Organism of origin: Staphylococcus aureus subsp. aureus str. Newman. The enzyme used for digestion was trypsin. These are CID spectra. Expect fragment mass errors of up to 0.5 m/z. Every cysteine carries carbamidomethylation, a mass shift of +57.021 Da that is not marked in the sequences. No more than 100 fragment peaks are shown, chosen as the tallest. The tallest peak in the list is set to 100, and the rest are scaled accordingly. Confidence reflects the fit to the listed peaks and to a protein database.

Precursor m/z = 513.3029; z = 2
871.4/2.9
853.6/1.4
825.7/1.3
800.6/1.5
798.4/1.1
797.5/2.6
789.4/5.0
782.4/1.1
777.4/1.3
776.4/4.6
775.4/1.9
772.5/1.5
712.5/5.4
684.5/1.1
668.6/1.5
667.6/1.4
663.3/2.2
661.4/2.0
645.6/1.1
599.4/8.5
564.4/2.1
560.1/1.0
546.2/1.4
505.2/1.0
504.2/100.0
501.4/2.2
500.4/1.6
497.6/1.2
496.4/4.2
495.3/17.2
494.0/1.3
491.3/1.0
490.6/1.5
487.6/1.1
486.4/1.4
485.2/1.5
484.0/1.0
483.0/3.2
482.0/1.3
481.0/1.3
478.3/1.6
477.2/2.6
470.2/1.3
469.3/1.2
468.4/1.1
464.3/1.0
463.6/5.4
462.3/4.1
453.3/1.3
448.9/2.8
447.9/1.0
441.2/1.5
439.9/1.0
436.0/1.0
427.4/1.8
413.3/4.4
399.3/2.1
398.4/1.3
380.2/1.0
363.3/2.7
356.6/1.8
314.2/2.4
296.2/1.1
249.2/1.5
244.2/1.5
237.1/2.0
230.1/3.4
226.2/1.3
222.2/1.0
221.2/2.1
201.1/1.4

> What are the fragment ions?
* 363.3 = y3 +HAK(+8.01)
* 462.3 = y4 +V
* 599.4 = y5 +H
* 712.5 = y6 +L
* 413.3 = y7++ +I
* 448.9 = y8++ +A
* 314.2 = b3 +EAI
* 564.4 = b5 +LH
* 663.3 = b6 +V
* 871.4 = b8 +HA
* 399.3 = a4
* 504.2 = p-H2O++

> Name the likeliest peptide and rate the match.
EAILHVHAK(+8.01)
Certainty: almost certain, 99%